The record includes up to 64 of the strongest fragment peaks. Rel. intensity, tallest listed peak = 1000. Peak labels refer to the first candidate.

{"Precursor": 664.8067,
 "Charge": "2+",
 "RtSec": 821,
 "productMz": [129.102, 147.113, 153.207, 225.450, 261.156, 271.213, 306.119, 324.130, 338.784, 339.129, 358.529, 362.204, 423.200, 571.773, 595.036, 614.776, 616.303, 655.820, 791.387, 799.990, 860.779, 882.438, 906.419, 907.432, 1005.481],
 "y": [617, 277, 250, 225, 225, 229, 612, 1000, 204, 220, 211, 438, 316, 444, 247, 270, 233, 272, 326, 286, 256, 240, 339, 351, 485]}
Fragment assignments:
y1-H2O	129.102
y1	147.113
y2	261.156
b3-H2O	306.119
b3	324.130
y3	362.204
b4	423.200
y10²⁺	571.773
y7	791.387
y8	906.419
y9	1005.481
Likeliest peptide: GEHVDQATETNK, near certain
Modified residues: none | Chemical formula: C53H85N17O23 | Precursor error: -1.2 ppm | Explained intensity: 59% | Bonds covered: 7 of 11 | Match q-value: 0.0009

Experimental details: The sample was sourced from Marchantia polymorpha. Protein digestion was performed with trypsin. Acquisition details: instrument Orbitrap Exploris 480, fragmentation HCD.